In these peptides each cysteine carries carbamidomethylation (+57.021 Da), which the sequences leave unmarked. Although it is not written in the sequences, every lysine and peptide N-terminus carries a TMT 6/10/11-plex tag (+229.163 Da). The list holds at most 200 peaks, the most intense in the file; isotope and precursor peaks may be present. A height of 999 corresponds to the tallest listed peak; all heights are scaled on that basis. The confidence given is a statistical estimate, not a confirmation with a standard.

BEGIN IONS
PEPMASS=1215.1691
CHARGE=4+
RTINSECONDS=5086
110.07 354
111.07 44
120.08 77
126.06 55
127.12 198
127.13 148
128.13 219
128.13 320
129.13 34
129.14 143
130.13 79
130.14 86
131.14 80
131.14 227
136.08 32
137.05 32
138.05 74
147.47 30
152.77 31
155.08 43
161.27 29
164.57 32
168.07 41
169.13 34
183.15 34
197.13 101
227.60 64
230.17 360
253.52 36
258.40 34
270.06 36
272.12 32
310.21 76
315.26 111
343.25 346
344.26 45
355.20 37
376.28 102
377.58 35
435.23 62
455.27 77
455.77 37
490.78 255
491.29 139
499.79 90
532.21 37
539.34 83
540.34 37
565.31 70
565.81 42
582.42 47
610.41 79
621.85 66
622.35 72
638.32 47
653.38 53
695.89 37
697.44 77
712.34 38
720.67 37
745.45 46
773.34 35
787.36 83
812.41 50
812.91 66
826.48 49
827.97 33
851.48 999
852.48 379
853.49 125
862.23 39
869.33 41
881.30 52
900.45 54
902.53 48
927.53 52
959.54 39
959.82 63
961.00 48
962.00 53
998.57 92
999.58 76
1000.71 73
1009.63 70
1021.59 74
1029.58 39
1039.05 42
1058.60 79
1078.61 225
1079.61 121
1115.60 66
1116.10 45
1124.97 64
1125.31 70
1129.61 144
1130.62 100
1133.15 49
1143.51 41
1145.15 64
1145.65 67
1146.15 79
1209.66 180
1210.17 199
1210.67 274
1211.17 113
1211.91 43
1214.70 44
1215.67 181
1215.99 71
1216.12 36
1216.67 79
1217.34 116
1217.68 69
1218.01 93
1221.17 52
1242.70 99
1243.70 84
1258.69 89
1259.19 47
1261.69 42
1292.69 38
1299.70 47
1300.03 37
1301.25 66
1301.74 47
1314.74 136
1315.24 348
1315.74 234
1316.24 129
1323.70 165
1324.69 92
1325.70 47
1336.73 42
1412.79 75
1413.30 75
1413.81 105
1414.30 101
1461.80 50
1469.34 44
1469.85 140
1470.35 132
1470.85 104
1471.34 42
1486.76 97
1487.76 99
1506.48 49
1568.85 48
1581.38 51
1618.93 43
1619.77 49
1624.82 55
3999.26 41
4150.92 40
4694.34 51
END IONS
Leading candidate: LPGISETAMIFAGVDVTKEPIPVLPTVHYNMGGIPTNYK, probability 0.99
Modifications: only the fixed ones
Matched intensity: 65%
Backbone bonds with an ion: 22 of 38
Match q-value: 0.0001
Protein's organism: Mus musculus
Precursor neutral mass: 4856.647 Da
Fragment matches: 110.07 immonium H, 111.07 immonium H iso1, 120.08 immonium F, 127.12 reporter, 127.13 reporter, 128.13 reporter, 128.13 reporter, 129.13 reporter, 129.14 reporter, 130.13 reporter, 130.14 reporter, 131.14 reporter, 131.14 reporter, 136.08 immonium Y, 155.08 internal-PG, 169.13 internal-PV-CO, 197.13 internal-PV, 230.17 tag ion, 272.12 internal-GVD, 310.21 internal-IPV, 315.26 a1, 343.25 b1, 344.26 b1 iso1, 355.20 internal-PGIS, 376.28 y1, 435.23 internal-PTVH, 539.34 y2, 540.34 y2 iso1, 582.42 a4, 610.41 b4, 653.38 y3, 697.44 b5, 812.41 y12++, 812.91 y12++ iso1, 826.48 b6, 851.48 y5, 852.48 y5 iso1, 853.49 y5 iso2, 927.53 b7, 961.00 y15++, 998.57 b8, 999.58 b8 iso1, 1021.59 y7, 1078.61 y8, 1079.61 y8 iso1, 1115.60 y18++, 1116.10 y18++ iso1, 1129.61 b9, 1130.62 b9 iso1, 1145.15 b18++, 1145.65 b18++ iso1, 1146.15 b18++ iso2, 1209.66 y9, 1214.70 a10, 1242.70 b10, 1243.70 b10 iso1, 1314.74 b21++, 1315.24 b21++ iso1, 1315.74 b21++ iso2, 1316.24 b21++ iso3, 1323.70 y10, 1324.69 y10 iso1, 1325.70 y10 iso2, 1412.79 b23++, 1413.30 b23++ iso1, 1413.81 b23++ iso2, 1414.30 b23++ iso3, 1469.34 b24++, 1469.85 b24++ iso1, 1470.35 b24++ iso2, 1470.85 b24++ iso3, 1486.76 y11, 1487.76 y11 iso1

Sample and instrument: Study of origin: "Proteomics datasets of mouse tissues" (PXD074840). The material is from Mus musculus. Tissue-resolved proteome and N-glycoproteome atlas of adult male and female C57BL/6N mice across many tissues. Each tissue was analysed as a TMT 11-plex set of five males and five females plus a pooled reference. The sample: strain: C57BL/6N; sex: male and female mixed in TMT set. The digest was prepared with trypsin. Acquired on Orbitrap Exploris 240 with HCD.